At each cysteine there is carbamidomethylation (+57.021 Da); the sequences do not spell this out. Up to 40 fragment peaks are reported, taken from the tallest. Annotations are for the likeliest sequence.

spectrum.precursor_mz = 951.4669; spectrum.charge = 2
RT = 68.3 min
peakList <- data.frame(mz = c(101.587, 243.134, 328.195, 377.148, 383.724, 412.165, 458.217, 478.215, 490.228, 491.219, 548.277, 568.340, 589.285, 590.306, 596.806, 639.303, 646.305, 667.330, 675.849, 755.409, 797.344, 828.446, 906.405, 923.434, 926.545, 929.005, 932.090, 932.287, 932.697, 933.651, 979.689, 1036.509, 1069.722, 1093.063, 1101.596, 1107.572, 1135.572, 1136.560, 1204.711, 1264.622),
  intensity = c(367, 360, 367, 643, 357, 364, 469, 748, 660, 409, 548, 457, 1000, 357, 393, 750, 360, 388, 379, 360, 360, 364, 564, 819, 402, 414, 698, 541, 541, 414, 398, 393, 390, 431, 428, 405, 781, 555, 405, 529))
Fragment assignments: 377.148 int NFD, 412.165 y3, 490.228 b4, 639.303 y5, 906.405 b8-NH3, 923.434 b8, 1036.509 b9, 1135.572 b10
ID: INFDVNGYIVGANIETY
Chance of being right: 75%
Measured neutral mass: 1900.919 Da

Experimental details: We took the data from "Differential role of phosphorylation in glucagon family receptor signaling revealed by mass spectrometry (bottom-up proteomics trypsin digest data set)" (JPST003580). Origin (species): Homo sapiens. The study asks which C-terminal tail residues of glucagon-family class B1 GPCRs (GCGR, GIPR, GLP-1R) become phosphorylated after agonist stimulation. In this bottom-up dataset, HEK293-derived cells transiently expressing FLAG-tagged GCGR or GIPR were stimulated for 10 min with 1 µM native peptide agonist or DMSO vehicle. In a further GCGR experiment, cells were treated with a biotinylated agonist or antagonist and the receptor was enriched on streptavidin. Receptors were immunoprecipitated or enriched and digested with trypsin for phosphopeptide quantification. Digestion enzyme: trypsin.